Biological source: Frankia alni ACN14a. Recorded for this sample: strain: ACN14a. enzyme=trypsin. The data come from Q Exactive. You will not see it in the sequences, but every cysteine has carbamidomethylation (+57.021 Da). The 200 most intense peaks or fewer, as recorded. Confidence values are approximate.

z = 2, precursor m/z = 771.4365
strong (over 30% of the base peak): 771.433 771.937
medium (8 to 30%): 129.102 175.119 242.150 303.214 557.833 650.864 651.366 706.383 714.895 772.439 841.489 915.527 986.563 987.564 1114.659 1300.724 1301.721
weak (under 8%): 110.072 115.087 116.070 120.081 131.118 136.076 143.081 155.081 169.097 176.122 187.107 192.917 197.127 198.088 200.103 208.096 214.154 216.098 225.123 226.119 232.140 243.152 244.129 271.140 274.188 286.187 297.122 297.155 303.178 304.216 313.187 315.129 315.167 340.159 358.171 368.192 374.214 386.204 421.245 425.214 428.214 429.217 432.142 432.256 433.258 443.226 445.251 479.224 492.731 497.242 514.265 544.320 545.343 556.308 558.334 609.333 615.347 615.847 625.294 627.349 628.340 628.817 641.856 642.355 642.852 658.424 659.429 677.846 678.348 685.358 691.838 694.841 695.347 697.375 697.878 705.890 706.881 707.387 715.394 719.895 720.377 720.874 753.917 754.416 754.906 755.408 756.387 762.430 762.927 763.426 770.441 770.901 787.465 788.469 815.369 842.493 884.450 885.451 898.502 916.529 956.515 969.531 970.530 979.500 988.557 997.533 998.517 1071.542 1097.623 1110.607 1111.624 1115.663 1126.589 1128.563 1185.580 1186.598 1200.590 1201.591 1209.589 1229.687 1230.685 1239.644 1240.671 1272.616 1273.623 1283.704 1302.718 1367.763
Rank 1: IQADKAQEILEKR (0.99)
Modified residues: none
Elemental formula: C66H116N20O22
Monoisotopic mass: 1540.8573 Da
Mass error: +0.7 ppm
Matched intensity: 81%
Bonds covered: 12 of 12
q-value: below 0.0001
Precursor neutral mass: 1540.858 Da
Stretches of unproven order: none
Peak identities:
p²⁺	771.43
p²⁺ iso1	771.94
y8	986.56
b2	242.15
y11	1300.72
y12-NH3²⁺	706.38
y2	303.21
y7	915.53
y11²⁺	650.86
y1	175.12
y11 iso1	1301.72
y9	1114.66
y9²⁺	557.83
p²⁺ iso2	772.44
y8 iso1	987.56
y12²⁺	714.90
y11²⁺ iso1	651.37
y10	1229.69
y6	787.47
y5	658.42
y12-H2O²⁺	705.89
p-NH3²⁺	762.93
y12-NH3²⁺ iso1	706.88
b2-NH3	225.12
b3	313.19
y4	545.34
y12²⁺ iso1	715.39
y10 iso1	1230.69
y9 iso1	1115.66
b4	428.21
y7 iso1	916.53
y3	432.26
p-NH3²⁺ iso1	763.43
b6	627.35
y9²⁺ iso1	558.33
y10²⁺	615.35
y10²⁺ iso1	615.85
p-H2O²⁺	762.43
b6-H2O	609.33
int(ADK)	315.17
b8	884.45
int(QA)	200.10
y7-NH3	898.50
int(QAD)	315.13
y11-NH3	1283.70
int(DK)	244.13
b10	1110.61
b9	997.53
y6 iso1	788.47
b7	755.41
b5	556.31
b12	1367.76
int(QADK)	443.23
int(ADKA)	386.20
y11-H2O²⁺	641.86
y11-H2O²⁺ iso1	642.36
y8-NH3	969.53
b2 iso1	243.15
y5 iso1	659.43
y11 iso2	1302.72
a2	214.15
y9-NH3	1097.62
y2 iso1	304.22
y8-NH3 iso1	970.53
b8 iso1	885.45
y11-H2O²⁺ iso2	642.85
y2-NH3	286.19
y12-NH3²⁺ iso2	707.39
y1 iso1	176.12
b4 iso1	429.22
y3 iso1	433.26
Likely interfering peptide: AAQSGGDDPTVVAAAGR, 2+, precursor 771.88. Ions: b2 143.08, y2 232.14, b3 271.14, y3 303.18, b4 358.17, y4 374.21, y5 445.25, y6 544.32, y9 841.49, y10 956.52, y11 1071.54, y12 1128.56, y13 1185.58, y14 1272.62